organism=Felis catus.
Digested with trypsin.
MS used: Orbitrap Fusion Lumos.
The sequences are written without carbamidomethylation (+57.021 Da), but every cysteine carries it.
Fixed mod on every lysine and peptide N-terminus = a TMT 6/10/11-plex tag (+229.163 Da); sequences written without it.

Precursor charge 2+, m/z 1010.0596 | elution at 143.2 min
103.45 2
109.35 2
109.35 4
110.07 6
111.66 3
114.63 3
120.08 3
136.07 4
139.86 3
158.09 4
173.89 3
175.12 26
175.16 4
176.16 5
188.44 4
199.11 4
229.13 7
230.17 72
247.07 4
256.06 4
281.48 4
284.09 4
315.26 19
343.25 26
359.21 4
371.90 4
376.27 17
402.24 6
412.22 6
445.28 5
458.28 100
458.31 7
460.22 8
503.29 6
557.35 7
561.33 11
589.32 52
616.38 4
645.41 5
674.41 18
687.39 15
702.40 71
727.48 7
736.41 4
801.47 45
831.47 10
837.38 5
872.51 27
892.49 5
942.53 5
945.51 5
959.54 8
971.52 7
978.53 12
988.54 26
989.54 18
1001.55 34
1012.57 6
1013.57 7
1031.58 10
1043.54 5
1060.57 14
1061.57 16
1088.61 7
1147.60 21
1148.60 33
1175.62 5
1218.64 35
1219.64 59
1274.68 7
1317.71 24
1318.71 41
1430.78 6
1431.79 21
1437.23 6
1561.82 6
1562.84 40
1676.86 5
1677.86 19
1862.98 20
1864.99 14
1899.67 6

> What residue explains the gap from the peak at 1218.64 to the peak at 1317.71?
The step is 99.07; valine (V) has residue mass 99.07 and matches it.

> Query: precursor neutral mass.
2018.105 Da; that is (m/z − 1.00728) times 2.

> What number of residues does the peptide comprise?
Peptide length = 19 residues.

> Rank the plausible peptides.
#1 LDMLVASAGTGGTITGVAR (secure)

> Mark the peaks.
458.28 -> b2+, 230.17 -> cleaved tag, 702.40 -> b4+, 589.32 -> b3+, 801.47 -> b5+, 1218.64 -> y14+, 1001.55 -> prec-NH3++, 872.51 -> b6+, 175.12 -> y1+, 343.25 -> b1+, 1317.71 -> y15+, 1147.60 -> y13+, 315.26 -> a1+, 989.54 -> y11+, 674.41 -> a4+, 1061.57 -> y12+ M+1, 1060.57 -> y12+, 561.33 -> a3+, 831.47 -> y9+, 959.54 -> b7+, 229.13 -> y2-NH3+, 971.52 -> y11-H2O+, 1013.57 -> b8-H2O+ M+1, 503.29 -> y5+, 402.24 -> y4+, 1012.57 -> b8-H2O+, 1561.82 -> y17+, 1430.78 -> y16+, 1676.86 -> y18+, 1043.54 -> y12-NH3+, 616.38 -> y6+, 158.09 -> y1-NH3+, 247.07 -> internal-DM

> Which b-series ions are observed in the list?
b1, b2, b3, b4, b5, b6 and b7.

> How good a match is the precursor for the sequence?
The m/z should be 1010.0589 in theory, so the error is +0.7 ppm.

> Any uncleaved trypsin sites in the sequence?
Missed sites: 0.

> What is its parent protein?
Cystathionine beta-synthase (CBS, A0ABI7ZK01), residues 487 to 505.